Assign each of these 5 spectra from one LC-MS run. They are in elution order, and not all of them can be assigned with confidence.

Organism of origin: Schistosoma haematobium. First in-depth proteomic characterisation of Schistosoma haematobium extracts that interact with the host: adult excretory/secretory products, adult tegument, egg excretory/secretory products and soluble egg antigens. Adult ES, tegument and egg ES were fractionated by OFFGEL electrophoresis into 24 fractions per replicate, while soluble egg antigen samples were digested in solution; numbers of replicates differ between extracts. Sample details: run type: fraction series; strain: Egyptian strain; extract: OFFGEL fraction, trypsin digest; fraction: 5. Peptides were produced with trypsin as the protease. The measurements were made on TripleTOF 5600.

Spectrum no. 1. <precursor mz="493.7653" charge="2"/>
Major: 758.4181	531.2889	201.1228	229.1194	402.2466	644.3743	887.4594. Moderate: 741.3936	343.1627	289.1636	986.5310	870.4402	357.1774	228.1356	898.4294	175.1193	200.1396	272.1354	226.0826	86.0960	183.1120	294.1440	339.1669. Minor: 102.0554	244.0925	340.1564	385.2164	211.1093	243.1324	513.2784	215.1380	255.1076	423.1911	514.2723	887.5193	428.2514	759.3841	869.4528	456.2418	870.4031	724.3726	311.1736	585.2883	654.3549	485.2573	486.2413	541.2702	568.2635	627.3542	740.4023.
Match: VENLEINR
Confidence: 0.99
Modified residues: none
Precursor mass error: -3.3 ppm
Peak labels:
- 86.10: immonium L/I
- 102.06: immonium E
- 175.12: y1
- 200.14: internal NL-CO
- 201.12: a2
- 211.11: b2-H2O
- 215.14: internal LE-CO
- 226.08: internal EN-H2O
- 228.14: internal NL
- 229.12: b2
- 243.13: internal LE
- 244.09: internal EN
- 272.14: y2-NH3
- 289.16: y2
- 339.17: internal ENL-H2O
- 343.16: b3
- 357.18: internal ENL
- 385.22: y3-NH3
- 402.25: y3
- 428.25: a4
- 456.24: b4
- 485.26: p-NH3++
- 513.28: y4-H2O
- 531.29: y4
- 568.26: b5-NH3
- 585.29: b5
- 644.37: y5
- 740.40: y6-H2O
- 741.39: y6-NH3
- 758.42: y6
- 869.45: y7-H2O
- 870.44: y7-NH3
- 887.46: y7
- 986.53: p

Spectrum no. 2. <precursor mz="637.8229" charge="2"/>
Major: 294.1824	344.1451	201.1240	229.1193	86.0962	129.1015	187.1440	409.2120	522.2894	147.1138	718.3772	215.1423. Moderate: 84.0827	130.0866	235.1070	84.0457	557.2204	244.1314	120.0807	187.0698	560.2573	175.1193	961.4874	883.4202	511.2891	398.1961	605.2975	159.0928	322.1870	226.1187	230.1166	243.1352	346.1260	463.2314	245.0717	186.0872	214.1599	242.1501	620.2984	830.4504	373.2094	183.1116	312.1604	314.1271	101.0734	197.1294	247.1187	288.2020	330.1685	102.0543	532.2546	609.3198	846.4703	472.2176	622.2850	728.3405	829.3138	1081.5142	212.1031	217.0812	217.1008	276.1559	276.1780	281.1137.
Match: LSEVIEYEHR
Confidence: 0.55
Close rivals: ELSYRNNNHK (0.05)
Peak labels (best match):
- 84.05: immonium E-H2O
- 86.10: immonium L/I
- 102.05: immonium E
- 175.12: y1
- 183.11: b2-H2O
- 201.12: b2
- 312.16: b3-H2O
- 330.17: b3

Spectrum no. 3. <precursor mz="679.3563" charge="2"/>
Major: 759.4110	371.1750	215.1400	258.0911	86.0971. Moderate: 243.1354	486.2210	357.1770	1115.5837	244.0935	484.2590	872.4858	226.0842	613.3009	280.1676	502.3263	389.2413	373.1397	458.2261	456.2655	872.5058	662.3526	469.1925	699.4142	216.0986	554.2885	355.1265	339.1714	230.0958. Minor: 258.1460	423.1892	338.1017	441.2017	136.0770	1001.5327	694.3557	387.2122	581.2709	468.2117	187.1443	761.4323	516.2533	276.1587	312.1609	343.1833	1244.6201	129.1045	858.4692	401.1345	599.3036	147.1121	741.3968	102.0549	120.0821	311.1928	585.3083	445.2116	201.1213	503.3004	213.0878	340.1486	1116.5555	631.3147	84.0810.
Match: IENEIPC[+57.0215]LLEK
Confidence: 0.99
Modified residues: carbamidomethylation on C7
Precursor mass error: +1.6 ppm
Peak labels:
- 84.08: immonium K-NH3
- 86.10: immonium L/I
- 102.05: immonium E
- 129.10: y1-H2O
- 147.11: y1
- 215.14: a2
- 216.10: internal EN-CO
- 226.08: internal EN-H2O
- 230.10: internal PC[+57.0215]-CO
- 243.14: b2
- 244.09: internal EN
- 258.09: internal PC[+57.0215]
- 258.15: y2-H2O
- 276.16: y2
- 339.17: b3-H2O
- 340.15: b3-NH3
- 355.13: internal ENE-H2O
- 357.18: b3
- 371.18: internal IPC[+57.0215]
- 373.14: internal ENE
- 387.21: internal C[+57.0215]LL
- 389.24: y3
- 458.23: a4
- 468.21: b4-H2O
- 469.19: b4-NH3
- 484.26: internal IPC[+57.0215]L
- 486.22: b4
- 502.33: y4
- 516.25: internal C[+57.0215]LLE
- 599.30: b5
- 613.30: internal PC[+57.0215]LLE
- 662.35: y5
- 741.40: y6-H2O
- 759.41: y6
- 872.49: y7
- 1001.53: y8
- 1115.58: y9
- 1244.62: y10

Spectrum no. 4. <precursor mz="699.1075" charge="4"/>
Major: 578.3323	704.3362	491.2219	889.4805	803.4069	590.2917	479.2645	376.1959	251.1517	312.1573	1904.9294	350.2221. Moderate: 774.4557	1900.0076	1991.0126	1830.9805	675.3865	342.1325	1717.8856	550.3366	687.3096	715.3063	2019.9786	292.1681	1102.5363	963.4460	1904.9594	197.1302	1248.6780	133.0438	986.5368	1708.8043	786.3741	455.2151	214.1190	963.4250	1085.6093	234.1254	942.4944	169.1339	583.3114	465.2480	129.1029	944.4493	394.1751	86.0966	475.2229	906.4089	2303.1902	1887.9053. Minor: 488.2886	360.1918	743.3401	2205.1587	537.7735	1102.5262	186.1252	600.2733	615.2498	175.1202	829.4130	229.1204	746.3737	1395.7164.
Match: LHVEVPVDPVYKPEDLC[+57.0215]VNVDSNR
Confidence: 0.99
Modified residues: carbamidomethylation on C17
Precursor mass error: +7.4 ppm
Peak labels:
- 86.10: immonium L/I
- 133.04: immonium C(cam)
- 169.13: internal VP-CO
- 175.12: y1
- 186.13: internal VN-CO
- 197.13: internal VP
- 214.12: internal VN
- 229.12: internal VE
- 251.15: b2
- 292.17: internal YK
- 312.16: internal PVD
- 342.13: internal PED
- 350.22: b3
- 360.19: internal PVY
- 376.20: y3
- 455.22: internal PEDL
- 465.25: internal HVEV
- 475.22: internal DPVY
- 479.26: b4
- 488.29: internal PVYK
- 491.22: y4
- 550.34: a5
- 578.33: b5
- 590.29: y5
- 615.25: internal PEDLC[+57.0215]
- 675.39: b6
- 687.31: y6-NH3
- 704.34: y6
- 774.46: b7
- 786.37: y7-NH3
- 803.41: y7
- 889.48: b8
- 944.45: y16-NH3++
- 963.45: y8
- 986.54: b9
- 1085.61: b10
- 1248.68: b11
- 1708.80: y14
- 1717.89: b15
- 1830.98: b16
- 1887.91: y16-NH3
- 1904.93: y16
- 1991.01: b17
- 2019.98: y17
- 2303.19: b20

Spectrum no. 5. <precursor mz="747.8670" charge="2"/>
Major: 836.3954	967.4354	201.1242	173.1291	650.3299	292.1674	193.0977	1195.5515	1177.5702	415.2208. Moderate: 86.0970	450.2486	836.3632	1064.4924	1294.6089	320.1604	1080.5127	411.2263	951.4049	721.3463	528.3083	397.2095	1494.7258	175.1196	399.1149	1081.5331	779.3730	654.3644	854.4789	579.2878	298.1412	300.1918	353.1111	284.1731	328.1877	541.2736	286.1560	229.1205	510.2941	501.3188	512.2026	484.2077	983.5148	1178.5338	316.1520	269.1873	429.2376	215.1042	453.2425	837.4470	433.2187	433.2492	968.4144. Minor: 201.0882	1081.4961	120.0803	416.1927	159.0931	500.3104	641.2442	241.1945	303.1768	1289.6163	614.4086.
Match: SLVDLMGEAEFQR
Confidence: 0.99
Modified residues: none
Precursor mass error: +0.7 ppm
Peak labels:
- 86.10: immonium L/I
- 120.08: immonium F
- 173.13: a2
- 175.12: y1
- 201.09: internal EA
- 201.12: b2
- 215.10: internal VD
- 229.12: internal DL
- 286.16: y2-NH3
- 300.19: b3
- 303.18: y2
- 328.19: internal LVD
- 397.21: b4-H2O
- 415.22: b4
- 433.22: y3-NH3
- 450.25: y3
- 500.31: a5
- 510.29: b5-H2O
- 528.31: b5
- 579.29: y4
- 650.33: y5
- 779.37: y6
- 836.40: y7
- 967.44: y8
- 1080.51: y9
- 1081.53: y9 13C
- 1178.53: y10-NH3
- 1195.55: y10
- 1294.61: y11
- 1494.73: p